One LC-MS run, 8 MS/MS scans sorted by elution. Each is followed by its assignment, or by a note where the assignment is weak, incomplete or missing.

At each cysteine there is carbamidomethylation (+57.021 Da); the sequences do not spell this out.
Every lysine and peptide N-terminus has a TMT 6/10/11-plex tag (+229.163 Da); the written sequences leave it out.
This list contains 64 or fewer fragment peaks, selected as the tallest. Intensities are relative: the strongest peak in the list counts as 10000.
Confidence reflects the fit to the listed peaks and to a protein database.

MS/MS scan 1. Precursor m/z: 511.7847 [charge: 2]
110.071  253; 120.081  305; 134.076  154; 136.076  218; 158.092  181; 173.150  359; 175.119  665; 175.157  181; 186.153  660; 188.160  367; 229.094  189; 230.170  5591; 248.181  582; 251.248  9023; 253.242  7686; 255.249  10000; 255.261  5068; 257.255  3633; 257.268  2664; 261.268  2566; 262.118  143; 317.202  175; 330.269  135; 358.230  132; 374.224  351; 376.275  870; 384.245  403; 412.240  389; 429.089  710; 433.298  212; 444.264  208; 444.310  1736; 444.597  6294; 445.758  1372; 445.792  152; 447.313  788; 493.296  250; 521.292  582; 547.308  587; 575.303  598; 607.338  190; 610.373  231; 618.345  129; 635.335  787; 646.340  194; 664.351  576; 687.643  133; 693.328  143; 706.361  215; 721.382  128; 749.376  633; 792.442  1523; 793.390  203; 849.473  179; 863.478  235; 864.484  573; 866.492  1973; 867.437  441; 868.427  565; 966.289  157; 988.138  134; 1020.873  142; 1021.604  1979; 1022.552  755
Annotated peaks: 175.119 is y1 +R | 706.361 is y6 | 317.202 is b1 +S | 374.224 is b2 +G | 521.292 is b3 +F | 635.335 is b4 +N | 749.376 is b5 +N | 158.092 is y1-NH3 | 493.296 is a3 | 607.338 is a4 | 721.382 is a5 | 1022.552 is prec | 120.081 is imm(F) | 230.170 is cleaved tag
First choice: SGFNNVR
How sure: fairly confident
Organism: Cyprinodon variegatus

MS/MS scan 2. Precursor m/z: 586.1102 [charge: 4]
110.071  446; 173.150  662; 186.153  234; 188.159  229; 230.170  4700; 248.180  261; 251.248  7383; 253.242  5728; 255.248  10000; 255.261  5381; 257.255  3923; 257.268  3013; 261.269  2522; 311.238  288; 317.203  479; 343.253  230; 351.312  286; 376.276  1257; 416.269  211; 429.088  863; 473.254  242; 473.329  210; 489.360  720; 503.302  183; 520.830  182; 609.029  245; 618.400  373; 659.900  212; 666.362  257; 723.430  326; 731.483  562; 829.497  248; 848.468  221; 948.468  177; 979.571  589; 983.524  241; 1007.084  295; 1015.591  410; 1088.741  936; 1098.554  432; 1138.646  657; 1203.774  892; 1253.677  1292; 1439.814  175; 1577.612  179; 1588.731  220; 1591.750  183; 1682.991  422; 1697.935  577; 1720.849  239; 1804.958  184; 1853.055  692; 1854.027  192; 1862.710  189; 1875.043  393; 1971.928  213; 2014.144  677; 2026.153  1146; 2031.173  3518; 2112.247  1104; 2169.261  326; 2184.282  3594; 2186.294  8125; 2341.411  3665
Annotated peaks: 376.276 is y1 +K | 489.360 is y2 +I | 618.400 is y3 +E | 731.483 is y4 +L | 1088.741 is y5 +K | 1203.774 is y6 +D | 659.900 is y7²⁺ +D | 317.203 is b1 +S | 416.269 is b2 +V | 503.302 is b3 +S | 666.362 is b4 +Y | 1138.646 is b6 +KD | 1253.677 is b7 +D | 1853.055 is b10 +KLE | 2341.411 is prec | 230.170 is cleaved tag
First choice: SVSYKDDKLEIK
How sure: fairly confident
Organism: Cyprinodon variegatus

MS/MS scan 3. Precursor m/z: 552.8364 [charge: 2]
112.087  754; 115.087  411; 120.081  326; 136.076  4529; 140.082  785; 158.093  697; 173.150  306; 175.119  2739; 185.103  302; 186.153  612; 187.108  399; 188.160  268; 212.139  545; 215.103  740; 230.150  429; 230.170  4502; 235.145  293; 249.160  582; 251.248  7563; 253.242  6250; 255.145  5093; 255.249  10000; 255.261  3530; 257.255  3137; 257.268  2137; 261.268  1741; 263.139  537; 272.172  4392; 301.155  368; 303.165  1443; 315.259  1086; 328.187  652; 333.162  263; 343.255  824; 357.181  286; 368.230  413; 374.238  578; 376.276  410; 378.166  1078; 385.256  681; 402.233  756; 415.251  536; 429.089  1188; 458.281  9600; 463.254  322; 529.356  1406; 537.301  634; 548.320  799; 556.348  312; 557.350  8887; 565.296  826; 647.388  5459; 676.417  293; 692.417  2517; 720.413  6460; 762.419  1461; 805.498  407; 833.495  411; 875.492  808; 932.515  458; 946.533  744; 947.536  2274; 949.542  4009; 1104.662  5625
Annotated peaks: 175.119 is y1 +R | 272.172 is y2 +P | 385.256 is y3 +I | 548.320 is y4 +Y | 647.388 is y5 +V | 762.419 is y6 +D | 343.255 is b1 +L | 458.281 is b2 +D | 557.350 is b3 +V | 720.413 is b4 +Y | 833.495 is b5 +I | 158.093 is y1-NH3 | 255.145 is y2-NH3 | 368.230 is y3-NH3 | 315.259 is a1 | 529.356 is a3 | 692.417 is a4 | 805.498 is a5 | 1104.662 is prec | 187.108 is int. DV-CO | 215.103 is int. DV | 235.145 is int. VY-CO | 263.139 is int. VY | 378.166 is int. DVY | 112.087 is imm(R-NH3) | 136.076 is imm(Y) | 230.170 is cleaved tag
First choice: LDVYIPR
How sure: fairly confident
Organism: Cyprinodon variegatus

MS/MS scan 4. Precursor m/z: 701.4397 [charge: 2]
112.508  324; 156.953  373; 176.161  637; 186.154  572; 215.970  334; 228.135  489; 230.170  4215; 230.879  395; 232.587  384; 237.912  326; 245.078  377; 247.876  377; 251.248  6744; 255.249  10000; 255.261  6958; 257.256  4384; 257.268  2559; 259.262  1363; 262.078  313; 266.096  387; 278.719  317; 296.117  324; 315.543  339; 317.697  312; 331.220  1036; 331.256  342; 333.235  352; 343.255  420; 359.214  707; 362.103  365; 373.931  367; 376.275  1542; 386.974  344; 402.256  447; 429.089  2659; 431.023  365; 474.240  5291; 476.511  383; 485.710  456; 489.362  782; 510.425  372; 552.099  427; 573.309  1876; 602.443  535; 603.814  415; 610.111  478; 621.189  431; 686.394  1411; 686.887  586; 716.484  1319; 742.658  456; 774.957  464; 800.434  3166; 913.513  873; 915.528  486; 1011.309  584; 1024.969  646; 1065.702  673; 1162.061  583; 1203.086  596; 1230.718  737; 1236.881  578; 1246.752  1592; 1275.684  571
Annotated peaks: 376.275 is y1 +K | 489.362 is y2 +L | 602.443 is y3 +L | 716.484 is y4 +N | 359.214 is b1 +E | 474.240 is b2 +D | 573.309 is b3 +V | 686.394 is b4 +L | 800.434 is b5 +N | 913.513 is b6 +L | 331.220 is a1 | 230.170 is cleaved tag
First choice: EDVLNLLK
How sure: fairly confident
Organism: Cyprinodon variegatus

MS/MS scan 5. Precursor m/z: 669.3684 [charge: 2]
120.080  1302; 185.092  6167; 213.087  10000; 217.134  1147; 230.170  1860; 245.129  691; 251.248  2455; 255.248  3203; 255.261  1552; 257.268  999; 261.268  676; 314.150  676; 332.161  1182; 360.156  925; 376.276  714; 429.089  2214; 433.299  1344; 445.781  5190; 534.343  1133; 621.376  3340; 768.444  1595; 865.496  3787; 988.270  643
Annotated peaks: -
First choice: no confident match

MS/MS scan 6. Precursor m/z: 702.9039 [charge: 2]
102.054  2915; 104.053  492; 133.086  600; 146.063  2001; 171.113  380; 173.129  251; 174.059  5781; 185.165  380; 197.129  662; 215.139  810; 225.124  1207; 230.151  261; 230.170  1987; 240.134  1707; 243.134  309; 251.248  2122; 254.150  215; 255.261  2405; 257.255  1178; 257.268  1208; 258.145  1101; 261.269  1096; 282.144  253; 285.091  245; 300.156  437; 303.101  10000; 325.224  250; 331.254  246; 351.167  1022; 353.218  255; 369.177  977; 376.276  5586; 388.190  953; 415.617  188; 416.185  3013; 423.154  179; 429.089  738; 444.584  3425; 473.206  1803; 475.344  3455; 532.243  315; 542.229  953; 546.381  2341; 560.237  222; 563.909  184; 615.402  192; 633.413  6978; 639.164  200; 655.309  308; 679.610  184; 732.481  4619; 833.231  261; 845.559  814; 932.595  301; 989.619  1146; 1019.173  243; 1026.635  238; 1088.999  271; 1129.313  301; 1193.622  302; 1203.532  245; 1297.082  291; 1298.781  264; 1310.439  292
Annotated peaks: -
First choice: no peptide assigned

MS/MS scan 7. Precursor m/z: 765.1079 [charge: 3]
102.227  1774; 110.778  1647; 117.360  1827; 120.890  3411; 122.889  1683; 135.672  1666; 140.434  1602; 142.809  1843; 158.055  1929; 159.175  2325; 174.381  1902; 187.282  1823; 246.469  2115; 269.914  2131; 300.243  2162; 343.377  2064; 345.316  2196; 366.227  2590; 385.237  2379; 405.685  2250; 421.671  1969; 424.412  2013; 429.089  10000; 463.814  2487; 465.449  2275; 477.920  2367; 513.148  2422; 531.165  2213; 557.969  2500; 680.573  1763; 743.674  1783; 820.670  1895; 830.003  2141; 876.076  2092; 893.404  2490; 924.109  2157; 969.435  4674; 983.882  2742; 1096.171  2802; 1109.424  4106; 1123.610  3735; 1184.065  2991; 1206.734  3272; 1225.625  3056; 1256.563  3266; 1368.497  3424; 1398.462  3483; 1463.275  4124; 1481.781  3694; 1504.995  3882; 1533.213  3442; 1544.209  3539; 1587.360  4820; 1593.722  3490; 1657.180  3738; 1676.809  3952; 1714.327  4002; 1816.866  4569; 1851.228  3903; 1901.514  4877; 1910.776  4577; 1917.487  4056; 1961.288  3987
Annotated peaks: -
First choice: not identified

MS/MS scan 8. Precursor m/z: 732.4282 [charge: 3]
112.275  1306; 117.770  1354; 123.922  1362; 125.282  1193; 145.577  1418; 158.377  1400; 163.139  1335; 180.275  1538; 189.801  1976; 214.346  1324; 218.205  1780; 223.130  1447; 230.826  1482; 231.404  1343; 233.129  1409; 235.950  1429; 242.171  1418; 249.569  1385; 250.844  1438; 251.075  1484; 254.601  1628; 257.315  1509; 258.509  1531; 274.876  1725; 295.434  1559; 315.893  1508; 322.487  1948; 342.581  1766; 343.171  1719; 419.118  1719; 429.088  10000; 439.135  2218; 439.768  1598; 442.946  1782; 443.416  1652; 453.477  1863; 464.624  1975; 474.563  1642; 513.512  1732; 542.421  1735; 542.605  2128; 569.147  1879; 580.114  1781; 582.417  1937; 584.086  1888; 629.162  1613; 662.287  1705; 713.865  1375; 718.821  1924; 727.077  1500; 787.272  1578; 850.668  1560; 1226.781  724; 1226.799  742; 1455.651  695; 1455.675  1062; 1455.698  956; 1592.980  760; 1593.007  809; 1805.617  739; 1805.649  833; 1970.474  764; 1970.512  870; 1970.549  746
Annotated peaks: -
First choice: not identified

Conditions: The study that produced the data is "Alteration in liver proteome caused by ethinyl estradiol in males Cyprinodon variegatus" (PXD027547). Derived from Cyprinodon variegatus. Conditions of this sample: run type: fraction series; material: liver; sex: male; TMT mix: 5 ethinyl estradiol 100 ng/L pools and 5 solvent control (DMSO) pools; time: 7 days exposure. The digestion used trypsin. Mass spectrometer: LTQ Orbitrap Elite.